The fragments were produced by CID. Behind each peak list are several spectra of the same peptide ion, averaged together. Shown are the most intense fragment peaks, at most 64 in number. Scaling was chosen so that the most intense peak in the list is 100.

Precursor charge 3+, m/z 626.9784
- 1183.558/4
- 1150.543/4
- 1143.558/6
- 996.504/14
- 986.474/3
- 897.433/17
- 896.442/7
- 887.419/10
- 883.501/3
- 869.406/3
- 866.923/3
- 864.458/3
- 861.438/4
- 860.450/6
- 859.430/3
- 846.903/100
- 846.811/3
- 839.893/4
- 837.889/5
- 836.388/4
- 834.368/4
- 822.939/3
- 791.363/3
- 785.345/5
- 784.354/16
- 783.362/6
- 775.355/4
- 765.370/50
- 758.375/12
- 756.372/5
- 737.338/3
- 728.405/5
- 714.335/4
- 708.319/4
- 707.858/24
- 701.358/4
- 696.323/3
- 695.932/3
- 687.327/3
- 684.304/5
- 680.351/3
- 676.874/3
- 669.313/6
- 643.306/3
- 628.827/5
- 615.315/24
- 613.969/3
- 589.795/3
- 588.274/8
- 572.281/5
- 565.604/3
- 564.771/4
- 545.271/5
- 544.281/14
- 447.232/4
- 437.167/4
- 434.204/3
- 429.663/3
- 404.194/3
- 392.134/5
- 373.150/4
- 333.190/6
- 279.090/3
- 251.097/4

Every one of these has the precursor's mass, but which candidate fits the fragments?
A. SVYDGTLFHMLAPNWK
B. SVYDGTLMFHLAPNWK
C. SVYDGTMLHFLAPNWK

A

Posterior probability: 0.99
Matched peaks: y2+ 333.190, y3+ 447.232, y4+ 544.281, y5+ 615.315, y6+ 728.405, y7+ 859.430, y8+ 996.504, y9+ 1143.558, y9++ 572.281, y10++ 628.827, y12++ 707.858, y13++ 765.370, y14++ 846.903, y15++ 896.442, b15++ 866.923, y13-H2O++ 756.372, y14-H2O++ 837.889, y15-H2O++ 887.419, int(YD-CO) 251.097, int(YD) 279.090, int(YDGT) 437.167